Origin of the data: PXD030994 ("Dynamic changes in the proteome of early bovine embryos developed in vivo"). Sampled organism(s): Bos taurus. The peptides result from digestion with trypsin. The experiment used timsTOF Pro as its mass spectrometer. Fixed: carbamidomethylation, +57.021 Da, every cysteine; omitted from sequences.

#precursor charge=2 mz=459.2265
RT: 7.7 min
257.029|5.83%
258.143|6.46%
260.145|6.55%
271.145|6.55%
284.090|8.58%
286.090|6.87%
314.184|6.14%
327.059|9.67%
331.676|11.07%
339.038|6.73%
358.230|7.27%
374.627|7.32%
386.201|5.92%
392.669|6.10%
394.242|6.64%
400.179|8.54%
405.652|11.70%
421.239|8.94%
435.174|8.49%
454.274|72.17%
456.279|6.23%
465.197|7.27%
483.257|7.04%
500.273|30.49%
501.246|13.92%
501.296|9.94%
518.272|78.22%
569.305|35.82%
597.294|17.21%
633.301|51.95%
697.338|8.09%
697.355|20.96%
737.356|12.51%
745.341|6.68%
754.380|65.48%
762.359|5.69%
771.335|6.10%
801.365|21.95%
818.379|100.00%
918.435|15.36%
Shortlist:
- VGQDPVM[Oxidation]R, probability 90%
Formula: C37H64N12O13S
Calculated mass: 916.4437 Da
Cleavages seen: 3 of 7
Protein match: Single-stranded DNA-binding protein, mitochondrial (SSBP1, Q32PB0)
Location: 39-46
Precursor neutral mass: 916.438 Da
Assignments:
257.029|5.83% [?]
258.143|6.46% [?]
260.145|6.55% [?]
271.145|6.55% [?]
284.090|8.58% [?]
286.090|6.87% [?]
314.184|6.14% [?]
327.059|9.67% [?]
331.676|11.07% [?]
339.038|6.73% [?]
358.230|7.27% [?]
374.627|7.32% [?]
386.201|5.92% [?]
392.669|6.10% [?]
394.242|6.64% [?]
400.179|8.54% [b4]
405.652|11.70% [?]
421.239|8.94% [?]
435.174|8.49% [?]
454.274|72.17% [y4-CH4SO]
456.279|6.23% [?]
465.197|7.27% [?]
483.257|7.04% [?]
500.273|30.49% [?]
501.246|13.92% [y4-NH3]
501.296|9.94% [?]
518.272|78.22% [y4]
569.305|35.82% [y5-CH4SO]
597.294|17.21% [?]
633.301|51.95% [y5]
697.338|8.09% [?]
697.355|20.96% [?]
737.356|12.51% [?]
745.341|6.68% [?]
754.380|65.48% [y7-CH4SO]
762.359|5.69% [?]
771.335|6.10% [?]
801.365|21.95% [y7-NH3]
818.379|100.00% [y7]
918.435|15.36% [?]